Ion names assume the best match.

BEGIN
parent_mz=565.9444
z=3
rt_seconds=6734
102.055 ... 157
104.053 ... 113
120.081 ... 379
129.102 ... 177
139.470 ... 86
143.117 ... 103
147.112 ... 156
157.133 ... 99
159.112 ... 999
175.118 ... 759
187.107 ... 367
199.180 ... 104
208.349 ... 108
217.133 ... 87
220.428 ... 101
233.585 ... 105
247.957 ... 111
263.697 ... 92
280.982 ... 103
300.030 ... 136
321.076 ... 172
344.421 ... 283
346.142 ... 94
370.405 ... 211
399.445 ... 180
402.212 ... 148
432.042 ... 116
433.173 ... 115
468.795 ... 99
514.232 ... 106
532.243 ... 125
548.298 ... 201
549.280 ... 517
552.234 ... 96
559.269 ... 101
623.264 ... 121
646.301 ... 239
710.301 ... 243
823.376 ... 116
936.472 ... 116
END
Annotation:
| m/z | ion |
|---|---|
| 102.055 | E immonium |
| 104.053 | M immonium |
| 129.102 | y1-H2O |
| 147.112 | y1 |
| 159.112 | a2 |
| 187.107 | b2 |
| 346.142 | internal VMD |
| 433.173 | b4 |
| 514.232 | b5-H2O |
| 532.243 | b5 |
| 552.234 | y4 |
| 559.269 | y5-CH4SO |
| 623.264 | y5 |
| 646.301 | y6-CH4SO |
| 710.301 | y6 |
| 823.376 | y7 |
| 936.472 | y8 |
Proposed sequence: SVMDVVELISAM(ox)EEK
Probability: 99%
Explained intensity: 44%
Bond coverage: 9 of 14
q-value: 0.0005
Protein match: Large ribosomal subunit protein bL12 (rplL, P0A7K4)
Stretches of unproven order: S1-V2, M3-D4, V6-E7, M12-E14

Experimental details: A multicistronic plasmid carrying several genes relevant to a synthetic cell, forming a partial minimal genome, was expressed in the recombinant PURE cell-free system. Sample conditions: material: cell-free expression reaction (PURE system); time: 16 h at 37 °C; extract: tryptic digest. Protease: trypsin. MS/MS acquired on Q Exactive.